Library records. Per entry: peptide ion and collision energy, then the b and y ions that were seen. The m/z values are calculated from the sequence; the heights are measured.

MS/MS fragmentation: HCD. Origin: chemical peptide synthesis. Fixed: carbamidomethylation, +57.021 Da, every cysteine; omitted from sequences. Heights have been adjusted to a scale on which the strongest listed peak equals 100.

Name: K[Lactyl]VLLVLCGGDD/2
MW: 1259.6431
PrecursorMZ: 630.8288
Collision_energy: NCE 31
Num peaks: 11
134.045 64 y1
249.072 100 y2
300.192 82 b2
306.093 7 y3
363.115 23 y4
413.276 75 b3
526.360 94 b4
625.428 60 b5
738.512 15 b6
961.466 7 y9
1012.586 10 b9

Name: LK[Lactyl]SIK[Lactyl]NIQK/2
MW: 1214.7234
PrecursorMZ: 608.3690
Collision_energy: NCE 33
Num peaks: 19
147.113 8 y1
275.171 7 y2
314.207 29 b2
357.723 1 b5 2+
388.255 7 y3
401.239 20 b3
408.253 1 y6 2+
414.745 1 b6 2+
471.287 1 b7 2+
502.298 13 y4
514.324 2 b4
551.827 9 y8 2+
702.414 24 y5
714.440 1 b5
815.499 15 y6
828.483 4 b6
902.531 100 y7
941.567 1 b7
1102.647 10 y8

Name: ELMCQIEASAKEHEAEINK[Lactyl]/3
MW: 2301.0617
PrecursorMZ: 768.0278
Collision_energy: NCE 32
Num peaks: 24
110.071 12 y1 2+
219.134 6 y1
243.134 54 b2
288.155 5 y4 2+
333.177 100 y2
374.174 25 b3
521.246 1 y8 2+
620.812 10 y10 2+
664.328 16 y11 2+
699.847 15 y12 2+
764.368 15 y13 2+
775.348 6 b6
775.383 5 y6
820.910 13 y14 2+
904.390 1 b7
912.442 1 y7
985.453 6 b17 2+
1041.485 1 y8
1169.580 4 y9
1240.617 1 y10
1327.649 10 y11
1398.686 4 y12
1527.729 3 y13
1640.813 1 y14

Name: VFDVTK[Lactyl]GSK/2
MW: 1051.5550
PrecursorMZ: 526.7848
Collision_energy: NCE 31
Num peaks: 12
147.113 12 y1
234.145 10 y2
247.144 23 b2
291.166 15 y3
346.203 1 y6 2+
362.171 23 b3
461.239 7 b4
491.282 11 y4
592.330 30 y5
691.398 27 y6
806.425 100 y7
953.494 41 y8